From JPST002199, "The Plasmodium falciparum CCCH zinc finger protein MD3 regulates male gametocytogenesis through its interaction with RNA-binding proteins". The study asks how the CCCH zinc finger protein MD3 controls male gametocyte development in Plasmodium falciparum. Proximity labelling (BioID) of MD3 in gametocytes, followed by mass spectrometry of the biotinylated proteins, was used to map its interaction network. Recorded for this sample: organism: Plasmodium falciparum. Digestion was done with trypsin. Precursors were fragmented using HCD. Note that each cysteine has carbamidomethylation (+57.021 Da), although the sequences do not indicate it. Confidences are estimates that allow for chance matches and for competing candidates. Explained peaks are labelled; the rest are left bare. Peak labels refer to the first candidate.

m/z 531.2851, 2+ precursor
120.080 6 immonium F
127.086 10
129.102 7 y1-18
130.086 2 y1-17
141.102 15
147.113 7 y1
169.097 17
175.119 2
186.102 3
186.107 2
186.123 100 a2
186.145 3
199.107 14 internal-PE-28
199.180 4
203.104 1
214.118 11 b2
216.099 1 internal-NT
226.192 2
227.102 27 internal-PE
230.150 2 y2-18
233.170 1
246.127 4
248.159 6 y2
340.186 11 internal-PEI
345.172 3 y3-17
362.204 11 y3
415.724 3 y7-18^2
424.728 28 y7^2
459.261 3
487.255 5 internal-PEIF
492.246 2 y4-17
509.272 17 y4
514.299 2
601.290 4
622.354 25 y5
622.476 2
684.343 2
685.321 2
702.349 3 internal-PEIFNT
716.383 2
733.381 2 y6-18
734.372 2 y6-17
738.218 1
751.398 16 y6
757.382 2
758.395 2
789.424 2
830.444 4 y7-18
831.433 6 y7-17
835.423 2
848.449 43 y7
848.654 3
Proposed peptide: NVPEIFNTK
P(correct): 99%
Mods: none; Calculated monoisotopic mass: 1060.5553 Da; Explained intensity: 80%; Cleavages seen: 7 of 8; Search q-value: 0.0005; Precursor neutral mass: 1060.556 Da